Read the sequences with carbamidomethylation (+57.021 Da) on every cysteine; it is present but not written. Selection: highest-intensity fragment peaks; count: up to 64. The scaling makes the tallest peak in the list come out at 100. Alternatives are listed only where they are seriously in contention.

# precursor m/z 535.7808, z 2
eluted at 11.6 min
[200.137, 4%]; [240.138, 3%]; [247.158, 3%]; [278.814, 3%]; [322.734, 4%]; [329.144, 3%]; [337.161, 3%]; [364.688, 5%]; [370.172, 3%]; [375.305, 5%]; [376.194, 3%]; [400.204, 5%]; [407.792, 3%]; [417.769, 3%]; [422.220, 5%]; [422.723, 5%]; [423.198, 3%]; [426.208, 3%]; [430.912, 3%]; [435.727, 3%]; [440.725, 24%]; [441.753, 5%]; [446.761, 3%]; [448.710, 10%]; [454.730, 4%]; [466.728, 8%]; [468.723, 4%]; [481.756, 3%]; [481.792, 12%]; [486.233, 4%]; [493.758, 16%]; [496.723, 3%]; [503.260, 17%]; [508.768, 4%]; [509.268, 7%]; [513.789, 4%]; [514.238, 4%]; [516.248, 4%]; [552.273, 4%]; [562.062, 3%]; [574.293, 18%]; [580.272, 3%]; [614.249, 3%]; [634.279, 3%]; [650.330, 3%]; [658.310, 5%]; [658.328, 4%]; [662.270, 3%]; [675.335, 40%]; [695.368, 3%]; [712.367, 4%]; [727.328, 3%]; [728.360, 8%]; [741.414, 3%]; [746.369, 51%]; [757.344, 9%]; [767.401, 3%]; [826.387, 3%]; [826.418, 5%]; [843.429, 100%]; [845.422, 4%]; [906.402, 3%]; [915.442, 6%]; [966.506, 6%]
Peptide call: NIPATAQEAR, 0.99
Mods: none; Calculated mass: 1069.5516 Da; Bonds covered: 5 of 9; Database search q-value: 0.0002; Measured neutral mass: 1069.547 Da; Order not fixed by the main ion series: N1-I2, Q7-R10
Marked peaks:
[200.137, 4%] [a2]; [240.138, 3%] [?]; [247.158, 3%] [?]; [278.814, 3%] [?]; [322.734, 4%] [?]; [329.144, 3%] [int(AQE)]; [337.161, 3%] [?]; [364.688, 5%] [y7-H2O++]; [370.172, 3%] [?]; [375.305, 5%] [?]; [376.194, 3%] [?]; [400.204, 5%] [?]; [407.792, 3%] [?]; [417.769, 3%] [?]; [422.220, 5%] [y8++]; [422.723, 5%] [y8++ isotope]; [423.198, 3%] [?]; [426.208, 3%] [?]; [430.912, 3%] [?]; [435.727, 3%] [?]; [440.725, 24%] [?]; [441.753, 5%] [?]; [446.761, 3%] [?]; [448.710, 10%] [?]; [454.730, 4%] [?]; [466.728, 8%] [?]; [468.723, 4%] [?]; [481.756, 3%] [?]; [481.792, 12%] [?]; [486.233, 4%] [y4-NH3]; [493.758, 16%] [?]; [496.723, 3%] [?]; [503.260, 17%] [y4]; [508.768, 4%] [?]; [509.268, 7%] [?]; [513.789, 4%] [?]; [514.238, 4%] [?]; [516.248, 4%] [?]; [552.273, 4%] [?]; [562.062, 3%] [?]; [574.293, 18%] [y5]; [580.272, 3%] [?]; [614.249, 3%] [?]; [634.279, 3%] [?]; [650.330, 3%] [?]; [658.310, 5%] [y6-NH3]; [658.328, 4%] [?]; [662.270, 3%] [?]; [675.335, 40%] [y6]; [695.368, 3%] [?]; [712.367, 4%] [?]; [727.328, 3%] [?]; [728.360, 8%] [y7-H2O]; [741.414, 3%] [?]; [746.369, 51%] [y7]; [757.344, 9%] [?]; [767.401, 3%] [?]; [826.387, 3%] [?]; [826.418, 5%] [y8-NH3]; [843.429, 100%] [y8]; [845.422, 4%] [?]; [906.402, 3%] [?]; [915.442, 6%] [?]; [966.506, 6%] [?]

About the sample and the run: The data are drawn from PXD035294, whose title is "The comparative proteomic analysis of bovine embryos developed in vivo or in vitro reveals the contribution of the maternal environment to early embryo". Taxonomy: Bos taurus. Protease used: trypsin. Spectra were acquired on timsTOF.